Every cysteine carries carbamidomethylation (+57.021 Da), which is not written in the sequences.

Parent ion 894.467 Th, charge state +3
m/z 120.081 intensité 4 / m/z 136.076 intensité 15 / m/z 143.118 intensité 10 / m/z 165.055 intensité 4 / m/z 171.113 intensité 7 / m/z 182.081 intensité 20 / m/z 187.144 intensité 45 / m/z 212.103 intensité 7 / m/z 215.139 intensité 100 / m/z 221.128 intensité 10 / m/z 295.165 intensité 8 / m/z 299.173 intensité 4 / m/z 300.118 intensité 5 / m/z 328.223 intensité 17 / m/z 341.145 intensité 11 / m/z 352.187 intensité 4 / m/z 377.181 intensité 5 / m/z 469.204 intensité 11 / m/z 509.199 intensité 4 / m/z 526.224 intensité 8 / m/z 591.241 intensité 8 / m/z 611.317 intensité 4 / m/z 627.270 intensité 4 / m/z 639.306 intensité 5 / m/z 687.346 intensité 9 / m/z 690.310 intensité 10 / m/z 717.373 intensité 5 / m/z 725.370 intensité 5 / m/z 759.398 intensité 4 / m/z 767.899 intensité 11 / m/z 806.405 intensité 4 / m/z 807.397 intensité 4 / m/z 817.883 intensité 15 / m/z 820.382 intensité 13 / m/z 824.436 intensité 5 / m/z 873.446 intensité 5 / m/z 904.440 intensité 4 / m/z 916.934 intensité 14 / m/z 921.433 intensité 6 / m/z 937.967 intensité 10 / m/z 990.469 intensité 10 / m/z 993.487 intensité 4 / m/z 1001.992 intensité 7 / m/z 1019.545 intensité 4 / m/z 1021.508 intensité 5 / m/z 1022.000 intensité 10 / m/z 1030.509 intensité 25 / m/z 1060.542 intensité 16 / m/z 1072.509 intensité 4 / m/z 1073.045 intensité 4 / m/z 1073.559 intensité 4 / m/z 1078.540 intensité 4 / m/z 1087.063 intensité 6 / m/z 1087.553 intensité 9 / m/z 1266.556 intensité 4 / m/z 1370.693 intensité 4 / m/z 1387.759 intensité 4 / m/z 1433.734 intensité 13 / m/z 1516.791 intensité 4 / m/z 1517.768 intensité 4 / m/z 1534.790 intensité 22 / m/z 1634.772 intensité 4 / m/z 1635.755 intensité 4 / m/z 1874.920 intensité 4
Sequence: TLIPDSYQVTLRPYLTPNEQGLY
P(correct): 90%
Not ruled out: n/a
Mods: none
Matched intensity: 52%
Backbone bonds with an ion: 9 of 22
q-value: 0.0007
Precursor neutral mass: 2680.379 Da
Specificity: one end was not made by the enzyme
Interpreted peaks: Imm-Y at 136.076 | GL-CO internal at 143.118 | GL internal at 171.113 | y1 at 182.081 | a2 at 187.144 | PN internal at 212.103 | b2 at 215.139 | y2 at 295.165 | QGL internal at 299.173 | PDS internal at 300.118 | b3 at 328.223 | PNE internal at 341.145 | y3 at 352.187 | PNEQ internal at 469.204 | PNEQG internal at 526.224 | PDSYQ internal at 591.241 | PNEQGL internal at 639.306 | PDSYQV internal at 690.310 | y7 at 820.382 | b14^2 at 824.436 | y8 at 921.433 | b12 at 1387.759

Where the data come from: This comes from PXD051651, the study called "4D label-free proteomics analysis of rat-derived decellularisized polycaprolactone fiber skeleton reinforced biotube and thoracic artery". This sample is of Rattus norvegicus origin. The sample: material: decellularized polycaprolactone fiber reinforced biotube. The protease here was trypsin. Peptides were fragmented with HCD and the spectra were recorded on Orbitrap Fusion.